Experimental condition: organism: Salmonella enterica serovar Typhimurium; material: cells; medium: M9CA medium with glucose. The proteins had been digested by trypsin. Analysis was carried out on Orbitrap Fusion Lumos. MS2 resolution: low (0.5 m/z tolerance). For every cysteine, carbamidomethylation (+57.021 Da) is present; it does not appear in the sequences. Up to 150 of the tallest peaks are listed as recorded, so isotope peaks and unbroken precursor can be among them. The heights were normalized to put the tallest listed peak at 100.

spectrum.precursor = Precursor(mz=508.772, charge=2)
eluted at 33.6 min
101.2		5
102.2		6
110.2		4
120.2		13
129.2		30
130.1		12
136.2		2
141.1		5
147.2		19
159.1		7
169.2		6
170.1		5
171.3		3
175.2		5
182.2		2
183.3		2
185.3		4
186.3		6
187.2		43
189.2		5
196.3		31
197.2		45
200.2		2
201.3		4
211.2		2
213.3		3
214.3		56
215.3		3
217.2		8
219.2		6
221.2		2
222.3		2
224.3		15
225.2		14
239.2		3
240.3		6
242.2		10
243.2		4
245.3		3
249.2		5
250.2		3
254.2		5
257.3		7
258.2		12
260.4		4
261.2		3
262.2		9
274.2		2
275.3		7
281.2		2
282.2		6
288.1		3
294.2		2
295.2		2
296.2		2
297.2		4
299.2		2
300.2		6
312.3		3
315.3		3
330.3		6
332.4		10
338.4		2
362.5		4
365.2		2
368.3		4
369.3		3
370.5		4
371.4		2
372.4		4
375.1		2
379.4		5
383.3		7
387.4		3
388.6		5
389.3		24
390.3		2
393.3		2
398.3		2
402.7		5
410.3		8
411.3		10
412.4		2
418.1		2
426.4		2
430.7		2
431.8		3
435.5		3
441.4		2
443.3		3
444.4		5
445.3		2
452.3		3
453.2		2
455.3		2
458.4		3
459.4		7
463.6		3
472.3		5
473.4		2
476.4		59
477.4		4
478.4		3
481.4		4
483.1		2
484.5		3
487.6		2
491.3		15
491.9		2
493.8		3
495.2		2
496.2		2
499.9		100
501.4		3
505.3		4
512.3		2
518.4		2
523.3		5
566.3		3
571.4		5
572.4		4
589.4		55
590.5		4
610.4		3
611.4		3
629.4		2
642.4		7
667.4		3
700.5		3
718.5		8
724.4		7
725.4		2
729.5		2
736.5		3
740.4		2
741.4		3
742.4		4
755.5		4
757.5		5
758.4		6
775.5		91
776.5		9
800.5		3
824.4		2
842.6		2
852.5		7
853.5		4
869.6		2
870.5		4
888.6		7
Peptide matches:
1. QIGELSGGQK: 0.99
Modified residues: none
Calculated monoisotopic mass: 1015.5298 Da
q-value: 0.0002
Order taken from the database: none
Peaks accounted for: 147.2 [y_1+], 275.3 [y_2+], 332.4 [y_3+], 389.3 [y_4+], 476.4 [y_5+], 589.4 [y_6+], 718.5 [y_7+], 775.5 [y_8+], 888.6 [y_9+], 242.2 [b_2+], 299.2 [b_3+], 742.4 [b_8+], 129.2 [y_1-H2O+], 258.2 [y_2-NH3+], 571.4 [y_6-H2O+], 757.5 [y_8-H2O+], 224.3 [b_2-H2O+], 281.2 [b_3-H2O+], 282.2 [b_3-NH3+], 410.3 [b_4-H2O+], 411.3 [b_4-NH3+], 523.3 [b_5-H2O+], 610.4 [b_6-H2O+], 611.4 [b_6-NH3+], 667.4 [b_7-H2O+], 852.5 [b_9-H2O+], 214.3 [a_2+], 499.9 [p-H2O++], 390.3 [y_4+ isotope], 412.4 [b_4-NH3+ isotope], 477.4 [y_5+ isotope], 590.5 [y_6+ isotope], 776.5 [y_8+ isotope]